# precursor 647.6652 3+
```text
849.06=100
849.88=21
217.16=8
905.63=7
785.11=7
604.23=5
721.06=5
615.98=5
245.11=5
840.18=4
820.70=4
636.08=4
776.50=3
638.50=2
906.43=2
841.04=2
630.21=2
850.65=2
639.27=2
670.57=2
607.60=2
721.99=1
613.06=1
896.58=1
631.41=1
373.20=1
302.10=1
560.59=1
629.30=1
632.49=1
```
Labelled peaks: 217.16 = b2, 604.23 = b6, 840.18 = b8, 776.50 = y6, 638.50 = b12-H2O 2+, 841.04 = b8 M+1
Putative peptide: SETDGNVHPLDKKEMLK
Estimated confidence: very likely, 90%
Modifications: none
Formula: C82H137N23O29S
Intensity explained: 13%
Cleavages seen: 4 of 16
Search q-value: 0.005
Source protein: Microtubule-actin cross-linking factor 1, isoforms 1/2/3/4/5 (MACF1, Q9UPN3)
Protein positions: 2220-2236
Order not shown by the fragments: S1-E2, T3-N6, V7-H8, P9-D11, K12-K17

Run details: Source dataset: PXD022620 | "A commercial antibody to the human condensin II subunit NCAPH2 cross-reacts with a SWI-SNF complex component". The sample under study is from Homo sapiens. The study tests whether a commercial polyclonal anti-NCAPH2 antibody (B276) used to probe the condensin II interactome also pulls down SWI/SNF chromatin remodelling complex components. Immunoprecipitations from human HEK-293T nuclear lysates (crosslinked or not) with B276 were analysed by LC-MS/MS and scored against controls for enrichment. The sample: extract: on-bead tryptic digest of immunoprecipitate; method: Orbitrap Fusion Lumos, 50 cm C18 column. Peptides were produced with trypsin as the protease. For these spectra the fragmentation method was CID. Expect fragment mass errors of up to 0.5 m/z.